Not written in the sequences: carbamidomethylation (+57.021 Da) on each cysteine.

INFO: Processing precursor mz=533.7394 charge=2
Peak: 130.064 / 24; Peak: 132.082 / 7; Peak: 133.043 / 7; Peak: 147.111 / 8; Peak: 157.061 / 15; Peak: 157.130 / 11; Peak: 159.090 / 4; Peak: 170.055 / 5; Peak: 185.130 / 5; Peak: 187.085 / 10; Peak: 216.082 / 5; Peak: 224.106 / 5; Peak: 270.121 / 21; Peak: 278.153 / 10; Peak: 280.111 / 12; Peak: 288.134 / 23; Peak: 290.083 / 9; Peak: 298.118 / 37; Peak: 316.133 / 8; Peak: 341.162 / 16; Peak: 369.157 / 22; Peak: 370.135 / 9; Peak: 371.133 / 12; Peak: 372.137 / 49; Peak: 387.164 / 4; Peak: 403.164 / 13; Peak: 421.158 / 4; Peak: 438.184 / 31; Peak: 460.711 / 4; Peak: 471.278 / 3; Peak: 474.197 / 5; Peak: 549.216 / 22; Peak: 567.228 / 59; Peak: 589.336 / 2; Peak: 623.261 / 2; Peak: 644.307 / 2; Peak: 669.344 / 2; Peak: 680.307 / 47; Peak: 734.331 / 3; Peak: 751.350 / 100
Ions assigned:
- C(cam) immonium, 133.04
- y1, 147.11
- W immonium, 159.09
- int(AL), 185.13
- y2, 278.15
- a2, 288.13
- b2-18, 298.12
- b2, 316.13
- b3-18, 369.16
- b3, 387.16
- int(LEC), 403.16
- y3-17, 421.16
- y3, 438.18
- y7-17^2+, 460.71
- y4-18, 549.22
- y4, 567.23
- y5, 680.31
- y6-17, 734.33
- y6, 751.35
Likeliest peptide: EWALECMK (0.99)
Backbone bonds with an ion: 6 of 7; Order not shown by the fragments: E1-W2

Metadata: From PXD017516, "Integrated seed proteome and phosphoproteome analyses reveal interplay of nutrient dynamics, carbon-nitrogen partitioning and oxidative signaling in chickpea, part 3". The sample was obtained from Cicer arietinum. Proteolysis: trypsin. Acquisition was done on TripleTOF 6600.